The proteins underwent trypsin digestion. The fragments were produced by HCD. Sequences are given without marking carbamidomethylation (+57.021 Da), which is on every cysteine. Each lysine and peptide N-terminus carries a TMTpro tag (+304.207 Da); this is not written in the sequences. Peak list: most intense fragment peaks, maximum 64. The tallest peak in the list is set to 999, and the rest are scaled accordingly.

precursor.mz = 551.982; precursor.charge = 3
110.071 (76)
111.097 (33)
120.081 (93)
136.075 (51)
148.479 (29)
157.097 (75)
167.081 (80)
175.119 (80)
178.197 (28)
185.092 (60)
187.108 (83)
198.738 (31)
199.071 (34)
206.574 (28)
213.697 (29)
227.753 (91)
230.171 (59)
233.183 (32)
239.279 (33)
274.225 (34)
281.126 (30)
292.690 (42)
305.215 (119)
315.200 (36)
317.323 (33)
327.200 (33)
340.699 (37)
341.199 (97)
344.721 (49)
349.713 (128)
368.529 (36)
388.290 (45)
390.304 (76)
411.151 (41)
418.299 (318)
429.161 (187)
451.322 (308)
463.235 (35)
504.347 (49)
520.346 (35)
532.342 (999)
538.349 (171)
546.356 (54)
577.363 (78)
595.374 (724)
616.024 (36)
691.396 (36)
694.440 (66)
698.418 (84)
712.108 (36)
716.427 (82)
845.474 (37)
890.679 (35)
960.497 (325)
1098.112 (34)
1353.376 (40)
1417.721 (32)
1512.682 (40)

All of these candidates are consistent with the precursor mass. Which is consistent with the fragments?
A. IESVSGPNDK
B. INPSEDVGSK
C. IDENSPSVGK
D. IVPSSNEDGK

B, i.e. INPSEDVGSK. How many b and y ions does each candidate match? 3 for A, 9 for B, 4 for C and 2 for D.

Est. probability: 99%
Matched peaks: internal VG (157.097) | internal PS-H2O (167.081) | internal PS (185.092) | cleaved tag (305.215) | a1 (390.304) | b1 (418.299) | internal PSED (429.161) | y1 (451.322) | a2 (504.347) | y2-H2O (520.346) | b2 (532.342) | y2 (538.349) | y3-H2O (577.363) | y3 (595.374) | y4 (694.440) | b4-H2O (698.418) | b4 (716.427) | b5 (845.474) | b6 (960.497)